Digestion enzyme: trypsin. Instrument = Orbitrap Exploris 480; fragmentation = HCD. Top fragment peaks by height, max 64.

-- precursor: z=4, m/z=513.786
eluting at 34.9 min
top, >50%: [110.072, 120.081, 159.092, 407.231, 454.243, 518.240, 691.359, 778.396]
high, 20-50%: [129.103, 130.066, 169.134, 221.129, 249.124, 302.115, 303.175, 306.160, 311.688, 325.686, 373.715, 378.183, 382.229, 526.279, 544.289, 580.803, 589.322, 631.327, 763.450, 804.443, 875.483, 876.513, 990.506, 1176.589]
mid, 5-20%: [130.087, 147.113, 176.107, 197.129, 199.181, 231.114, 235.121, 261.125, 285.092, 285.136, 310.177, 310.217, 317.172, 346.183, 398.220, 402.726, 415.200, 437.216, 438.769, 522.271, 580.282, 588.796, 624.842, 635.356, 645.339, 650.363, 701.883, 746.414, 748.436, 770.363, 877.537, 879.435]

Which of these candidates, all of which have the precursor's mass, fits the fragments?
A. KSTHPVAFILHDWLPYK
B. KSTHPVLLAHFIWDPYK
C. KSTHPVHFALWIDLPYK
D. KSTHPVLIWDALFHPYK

KSTHPVLIWDALFHPYK (D). The counts of b and y ions that match are 8 for A, 15 for B, 9 for C and 23 for D.

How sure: 99%
Fragment annotation:
immonium H 110.072
immonium F 120.081
y1-H2O 129.103
y1-NH3 130.087
y1 147.113
b3^2+ 159.092
internal PV-CO 169.134
internal PV 197.129
internal HP 235.121
internal PY 261.125
internal FH 285.136
internal WD 302.115
y2 310.177
b6-NH3^2+ 317.172
b6^2+ 325.686
y5^2+ 346.183
b7-NH3^2+ 373.715
b7^2+ 382.229
internal LFH 398.220
y6^2+ 402.726
y3 407.231
internal IWD 415.200
b4-NH3 437.216
b8^2+ 438.769
b4 454.243
y4-H2O 526.279
y4 544.289
y9-NH3^2+ 580.282
y9^2+ 588.796
b10^2+ 589.322
b11^2+ 624.842
y10^2+ 645.339
b6 650.363
y5 691.359
y11^2+ 701.883
b7-NH3 746.414
b7 763.450
y6 804.443
y7 875.483
y8 990.506
y9 1176.589